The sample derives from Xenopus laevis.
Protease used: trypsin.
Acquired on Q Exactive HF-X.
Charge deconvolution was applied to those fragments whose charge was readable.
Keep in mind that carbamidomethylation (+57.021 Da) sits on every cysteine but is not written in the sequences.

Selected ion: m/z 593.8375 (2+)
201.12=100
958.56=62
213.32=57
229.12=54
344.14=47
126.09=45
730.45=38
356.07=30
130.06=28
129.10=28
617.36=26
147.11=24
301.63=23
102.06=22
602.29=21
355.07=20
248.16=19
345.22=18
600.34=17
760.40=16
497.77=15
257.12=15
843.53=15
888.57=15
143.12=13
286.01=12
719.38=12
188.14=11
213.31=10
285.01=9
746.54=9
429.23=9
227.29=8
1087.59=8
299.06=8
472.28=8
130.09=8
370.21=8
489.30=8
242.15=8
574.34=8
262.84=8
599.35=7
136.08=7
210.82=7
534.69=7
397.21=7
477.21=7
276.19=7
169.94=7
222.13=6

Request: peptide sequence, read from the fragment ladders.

The precursor is at m/z 593.8375, its charge is 2+, and its neutral mass is 1185.660 Da.

y series | from C-terminus | start H2O + H+ (19.018):
y1 147.11: +128.09 = K
y2 248.16: +101.05 = T
y4 489.30: +241.14 = a gap that fits L/I + Q (order open)
y5 617.36: +128.06 = Q
y6 730.45: +113.09 = L/I
y7 843.53: +113.08 = L/I
y8 958.56: +115.03 = D
y9 1087.59: +129.03 = E
Intact peptide (MH+) less the final y ion: 99.08 = V

b ions, from the N-terminus, starting at a proton (1.007):
b2 229.12: +228.11 = a gap that fits D + L/I, or E + V, or M + P (order open)
b3 344.14: +115.02 = D

What the steps support is VEDLLQ<241.14>TK; they leave the rest open. Leu and Ile weigh the same, so both are written L.

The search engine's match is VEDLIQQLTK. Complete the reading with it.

241.14 Da is QL, whose residues add up to 241.143.
Total: 1185.661 Da calculated, 1185.660 Da from the precursor.

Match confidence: almost certain, 99%
Explained peaks: 147.11 y1, 248.16 y2, 489.30 y4, 617.36 y5, 730.45 y6, 843.53 y7, 958.56 y8, 1087.59 y9, 229.12 b2, 344.14 b3, 129.10 y1-18, 130.09 y1-17, 472.28 y4-17, 599.35 y5-18, 600.34 y5-17, 201.12 a2, 242.15 IQ internal, 257.12 QQ internal, 370.21 IQQ internal, 102.06 immonium E